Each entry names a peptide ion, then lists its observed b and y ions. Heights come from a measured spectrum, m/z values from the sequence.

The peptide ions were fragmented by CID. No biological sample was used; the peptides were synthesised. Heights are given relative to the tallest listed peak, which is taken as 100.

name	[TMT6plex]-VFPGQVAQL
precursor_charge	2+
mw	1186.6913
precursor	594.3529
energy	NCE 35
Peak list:
857.508: 100 (b6)
928.545: 100 (b7)
476.307: 79 (b2)
758.440: 74 (b5)
712.399: 55 (y7)
260.160: 29 (y2)
331.198: 26 (y3)
859.467: 16 (y8)
329.239: 13 (b1)
558.325: 5 (y5)
573.360: 5 (b3)
630.381: 3 (b4)
1056.604: 3 (b8)
END

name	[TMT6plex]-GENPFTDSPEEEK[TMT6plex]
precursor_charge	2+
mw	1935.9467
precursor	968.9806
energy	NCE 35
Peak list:
860.456: 100 (y5)
1077.505: 83 (b8)
875.446: 20 (b6)
634.361: 9 (y3)
376.276: 8 (y1)
505.318: 5 (y2)
947.488: 4 (y6)
627.330: 3 (b4)
1303.600: 3 (b10)
1432.643: 3 (b11)
1561.686: 3 (b12)
763.404: 2 (y4)
530.277: 1 (b3)
825.888: 1 (y12 2+)
END

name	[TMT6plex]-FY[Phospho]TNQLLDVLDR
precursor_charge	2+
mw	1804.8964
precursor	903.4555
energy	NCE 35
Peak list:
1304.613: 100 (b8)
502.298: 98 (y4)
715.340: 95 (y11 2+)
1631.792: 50 (b11)
1189.586: 39 (b7)
617.325: 32 (y5)
1076.502: 31 (b6)
963.417: 30 (b5)
730.409: 29 (y6)
835.359: 26 (b4)
843.493: 25 (y7)
1403.681: 18 (b9)
377.239: 13 (b1)
403.230: 13 (y3)
971.552: 13 (y8)
1186.643: 13 (y10)
620.268: 12 (b2)
1429.672: 12 (y11)
1085.595: 10 (y9)
721.316: 9 (b3)
1516.765: 9 (b10)
290.146: 5 (y2)
486.280: 3 (y8 2+)
543.301: 2 (y9 2+)
END

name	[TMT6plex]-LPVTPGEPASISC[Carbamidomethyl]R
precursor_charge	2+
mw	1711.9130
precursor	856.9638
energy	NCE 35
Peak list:
1370.673: 100 (y13)
1073.504: 46 (y10)
790.388: 35 (y7)
343.254: 33 (b1)
640.423: 18 (b4)
923.540: 18 (b7)
1174.552: 11 (y11)
539.375: 8 (b3)
685.840: 4 (y13 2+)
587.780: 3 (y11 2+)
622.298: 3 (y5)
976.452: 3 (y9)
1273.620: 3 (y12)
440.307: 2 (b2)
537.256: 2 (y10 2+)
1178.662: 2 (b10)
1291.746: 2 (b11)
422.182: 1 (y3)
794.497: 1 (b6)
919.430: 1 (y8)
1091.630: 1 (b9)
1538.809: 1 (b13)
END

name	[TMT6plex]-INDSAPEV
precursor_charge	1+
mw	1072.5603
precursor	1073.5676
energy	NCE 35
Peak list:
730.393: 100 (b5)
572.324: 65 (b3)
659.356: 41 (b4)
956.489: 36 (b7)
457.297: 7 (b2)
827.446: 5 (b6)
343.254: 3 (b1)
731.321: 3 (y7)
344.182: 2 (y3)
END

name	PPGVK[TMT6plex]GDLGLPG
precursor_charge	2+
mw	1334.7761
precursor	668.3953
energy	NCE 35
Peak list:
582.353: 100 (b10 2+)
440.758: 67 (b7 2+)
1163.699: 31 (b10)
630.879: 18 (b11 2+)
880.509: 16 (b7)
497.300: 11 (b8 2+)
383.245: 9 (b6 2+)
351.203: 8 (b4)
456.282: 8 (y5)
525.811: 8 (b9 2+)
619.869: 7 (y11 2+)
708.461: 7 (b5)
1050.615: 5 (b9)
252.134: 3 (b3)
765.482: 3 (b6)
286.176: 2 (y3)
343.198: 2 (y4)
571.309: 2 (y6)
985.588: 2 (y8)
993.593: 2 (b8)
1141.678: 2 (y10)
542.832: 1 (y9 2+)
628.330: 1 (y7)
END

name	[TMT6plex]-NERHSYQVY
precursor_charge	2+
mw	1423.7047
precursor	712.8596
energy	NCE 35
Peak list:
622.323: 100 (b8 2+)
572.788: 93 (b7 2+)
473.256: 12 (b2)
952.464: 12 (y7)
508.759: 11 (b6 2+)
629.357: 10 (b3)
796.362: 6 (y6)
1016.511: 6 (b6)
344.213: 5 (b1)
427.228: 4 (b5 2+)
1144.570: 4 (b7)
766.416: 3 (b4)
853.448: 3 (b5)
1081.506: 3 (y8)
383.712: 2 (b4 2+)
END

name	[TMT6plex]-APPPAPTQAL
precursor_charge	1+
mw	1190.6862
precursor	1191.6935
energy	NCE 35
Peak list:
891.493: 100 (y9)
794.441: 8 (y8)
697.388: 6 (y7)
1060.599: 4 (b9)
529.298: 3 (y5)
663.403: 3 (b5)
760.456: 2 (b6)
989.562: 2 (b8)
END

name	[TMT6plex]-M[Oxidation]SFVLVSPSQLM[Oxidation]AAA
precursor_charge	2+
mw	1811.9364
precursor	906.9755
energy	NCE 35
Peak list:
922.527: 100 (b6)
891.424: 51 (y9)
1009.559: 26 (b7)
804.392: 19 (y8)
710.374: 14 (b4)
823.459: 11 (b5)
1103.577: 9 (y11)
990.492: 4 (y10)
611.306: 2 (b3)
1321.702: 2 (b10)
1434.786: 2 (b11)
1202.645: 1 (y12)
END

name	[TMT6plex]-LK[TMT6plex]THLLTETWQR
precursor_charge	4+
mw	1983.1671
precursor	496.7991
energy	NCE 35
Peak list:
469.813: 100 (b4 2+)
526.355: 67 (b5 2+)
388.934: 50 (b6 3+)
351.239: 49 (b5 3+)
820.395: 31 (y6)
465.631: 21 (b8 3+)
590.305: 18 (y4)
582.897: 16 (b6 2+)
821.467: 16 (y11 2+)
422.616: 14 (b7 3+)
313.544: 11 (b4 3+)
719.347: 11 (y5)
489.257: 9 (y3)
410.701: 6 (y6 2+)
467.243: 6 (y7 2+)
697.942: 5 (b8 2+)
933.479: 5 (y7)
303.178: 4 (y2)
604.026: 4 (b11 3+)
633.421: 4 (b7 2+)
175.119: 2 (y1)
295.656: 2 (y4 2+)
523.785: 2 (y8 2+)
592.315: 2 (y9 2+)
748.466: 2 (b9 2+)
561.340: 1 (b10 3+)
END

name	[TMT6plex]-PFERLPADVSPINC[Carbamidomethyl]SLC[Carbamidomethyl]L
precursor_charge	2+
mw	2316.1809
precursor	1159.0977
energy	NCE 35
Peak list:
1093.550: 100 (b17 2+)
1013.535: 95 (b16 2+)
976.459: 87 (y8)
1341.736: 79 (b10)
1254.704: 77 (b9)
956.993: 74 (b15 2+)
872.519: 64 (b5)
759.435: 62 (b4)
603.334: 41 (b3)
1063.491: 41 (y9)
1445.676: 41 (y13)
1551.873: 41 (b12)
1040.609: 38 (b7)
913.477: 36 (b14 2+)
833.462: 33 (b13 2+)
1714.861: 21 (y15)
474.291: 13 (b2)
671.372: 13 (b10 2+)
766.322: 13 (y6)
776.440: 13 (b12 2+)
1665.916: 13 (b13)
969.572: 10 (b6)
995.990: 10 (y17 2+)
652.279: 8 (y5)
719.898: 8 (b11 2+)
879.406: 8 (y7)
922.456: 8 (y16 2+)
1558.760: 8 (y14)
492.249: 5 (y4)
857.934: 5 (y15 2+)
1277.586: 5 (y11)
1348.624: 5 (y12)
1438.789: 5 (b11)
1825.947: 5 (b14)
1843.904: 5 (y16)
627.856: 3 (b9 2+)
1155.636: 3 (b8)
1990.973: 3 (y17)
END